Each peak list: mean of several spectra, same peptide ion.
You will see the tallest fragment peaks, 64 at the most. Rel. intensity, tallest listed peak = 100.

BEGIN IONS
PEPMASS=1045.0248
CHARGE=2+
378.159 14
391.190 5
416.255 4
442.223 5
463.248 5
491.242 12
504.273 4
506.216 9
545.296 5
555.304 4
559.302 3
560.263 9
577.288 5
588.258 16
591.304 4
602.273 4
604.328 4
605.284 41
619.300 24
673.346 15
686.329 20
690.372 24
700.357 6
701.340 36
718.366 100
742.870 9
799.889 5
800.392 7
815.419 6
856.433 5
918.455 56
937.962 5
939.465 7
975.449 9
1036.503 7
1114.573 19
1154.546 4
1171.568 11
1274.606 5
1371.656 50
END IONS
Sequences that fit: {"VDYLNLPC[Carbamidomethyl]PVPFEEIQR": "confident, 99%"}
PTMs: carbamidomethylation on C8
Matched intensity: 86%
Matched peaks: 378.16 b3, 391.19 YLN internal, 416.26 y3, 463.25 a4, 491.24 b4, 504.27 YLNL internal, 506.22 DYLN internal, 545.30 y4, 577.29 a5, 588.26 b5-NH3, 605.28 b5, 686.33 y11(2+), 690.37 a6, 700.36 b6-H2O, 701.34 b6-NH3, 718.37 b6, 742.87 y12(2+), 799.89 y13(2+), 800.39 y13(2+) 13C, 815.42 b7, 856.43 y14(2+), 918.46 y7, 937.96 y15(2+), 975.45 b8, 1036.50 precursor-NH3(2+), 1114.57 y9, 1154.55 b10-NH3, 1171.57 b10, 1274.61 y10, 1371.66 y11

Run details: The sample was taken from Zea mays. Note that fragmentation was by CID.